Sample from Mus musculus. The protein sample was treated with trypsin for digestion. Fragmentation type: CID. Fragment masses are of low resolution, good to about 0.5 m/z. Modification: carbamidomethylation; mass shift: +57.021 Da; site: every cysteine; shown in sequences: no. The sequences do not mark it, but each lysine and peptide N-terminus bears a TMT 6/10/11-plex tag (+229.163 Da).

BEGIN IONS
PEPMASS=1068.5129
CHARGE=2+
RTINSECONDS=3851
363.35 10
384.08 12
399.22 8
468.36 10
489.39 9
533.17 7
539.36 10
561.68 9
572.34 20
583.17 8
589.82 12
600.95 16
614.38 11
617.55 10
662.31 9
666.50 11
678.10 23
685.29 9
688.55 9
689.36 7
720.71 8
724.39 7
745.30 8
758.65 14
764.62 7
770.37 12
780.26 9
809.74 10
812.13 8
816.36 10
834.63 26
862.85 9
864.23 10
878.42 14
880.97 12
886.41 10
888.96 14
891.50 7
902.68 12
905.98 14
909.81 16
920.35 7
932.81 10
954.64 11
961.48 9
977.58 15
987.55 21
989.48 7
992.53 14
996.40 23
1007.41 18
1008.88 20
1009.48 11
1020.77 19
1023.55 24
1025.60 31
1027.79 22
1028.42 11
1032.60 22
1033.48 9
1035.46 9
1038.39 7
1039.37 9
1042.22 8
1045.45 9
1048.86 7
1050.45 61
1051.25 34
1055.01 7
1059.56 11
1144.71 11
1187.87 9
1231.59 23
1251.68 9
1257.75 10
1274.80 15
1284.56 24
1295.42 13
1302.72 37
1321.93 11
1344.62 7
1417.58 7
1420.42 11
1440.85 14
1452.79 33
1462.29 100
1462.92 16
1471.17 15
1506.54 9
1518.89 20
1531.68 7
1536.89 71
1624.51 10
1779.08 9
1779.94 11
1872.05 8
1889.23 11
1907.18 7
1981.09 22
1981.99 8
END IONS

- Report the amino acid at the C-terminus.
  Residue: arginine (R).

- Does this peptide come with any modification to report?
  Nope.

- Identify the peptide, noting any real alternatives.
  QNQPTSCVSAPASSETSR, probability 99%

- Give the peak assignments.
    363.35 y_3
  572.34 a_3
  666.50 y_6
  720.71 y_14 2+
  834.63 y_8
  992.53 y_10
  1045.45 b_7
  1059.56 parent-H2O 2+
  1144.71 b_8
  1231.59 b_9
  1251.68 y_12
  1302.72 b_10
  1452.79 b_12-H2O
  1518.89 y_15-H2O
  1536.89 y_15
  1779.08 y_17
  1779.94 y_17 13C